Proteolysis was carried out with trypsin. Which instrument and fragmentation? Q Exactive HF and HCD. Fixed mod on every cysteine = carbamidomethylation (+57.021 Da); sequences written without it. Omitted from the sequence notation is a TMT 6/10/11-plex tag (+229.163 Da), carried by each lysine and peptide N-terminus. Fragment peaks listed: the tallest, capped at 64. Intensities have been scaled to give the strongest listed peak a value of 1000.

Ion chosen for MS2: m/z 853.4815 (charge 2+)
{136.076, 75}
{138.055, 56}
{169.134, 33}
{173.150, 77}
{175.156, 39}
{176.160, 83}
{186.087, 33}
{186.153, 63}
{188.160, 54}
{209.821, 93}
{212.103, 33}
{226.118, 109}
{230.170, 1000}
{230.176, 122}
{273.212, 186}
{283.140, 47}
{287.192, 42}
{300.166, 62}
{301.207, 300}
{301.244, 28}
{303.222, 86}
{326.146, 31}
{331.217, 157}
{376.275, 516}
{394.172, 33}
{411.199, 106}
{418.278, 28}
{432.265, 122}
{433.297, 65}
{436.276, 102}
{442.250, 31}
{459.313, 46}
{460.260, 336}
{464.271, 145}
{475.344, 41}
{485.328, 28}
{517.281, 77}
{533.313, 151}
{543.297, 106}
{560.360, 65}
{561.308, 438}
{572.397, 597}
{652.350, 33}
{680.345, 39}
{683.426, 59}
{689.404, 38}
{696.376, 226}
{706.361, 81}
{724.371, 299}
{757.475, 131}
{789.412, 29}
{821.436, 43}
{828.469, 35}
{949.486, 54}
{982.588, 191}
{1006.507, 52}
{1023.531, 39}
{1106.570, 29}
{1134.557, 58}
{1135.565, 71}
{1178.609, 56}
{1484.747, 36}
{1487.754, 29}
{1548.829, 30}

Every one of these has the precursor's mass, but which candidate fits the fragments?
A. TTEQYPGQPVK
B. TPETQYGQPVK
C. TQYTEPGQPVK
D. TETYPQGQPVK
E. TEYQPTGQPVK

TETYPQGQPVK, choice D.

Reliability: 0.99
Ions assigned: y1 (376.275), y2 (475.344), y3 (572.397), y5 (757.475), y7 (982.588), b1 (331.217), b2 (460.260), b3 (561.308), b4 (724.371), b6 (949.486), b7 (1006.507), b8 (1134.557), y4-NH3 (683.426), b2-H2O (442.250), b3-H2O (543.297), b4-H2O (706.361), a1 (303.222), a2 (432.265), a3 (533.313), a4 (696.376), a8 (1106.570), QG internal (186.087), PQ internal (226.118), PQG internal (283.140), PQGQ internal (411.199), imm(Y) (136.076), whole tag (230.170), b8 iso1 (1135.565)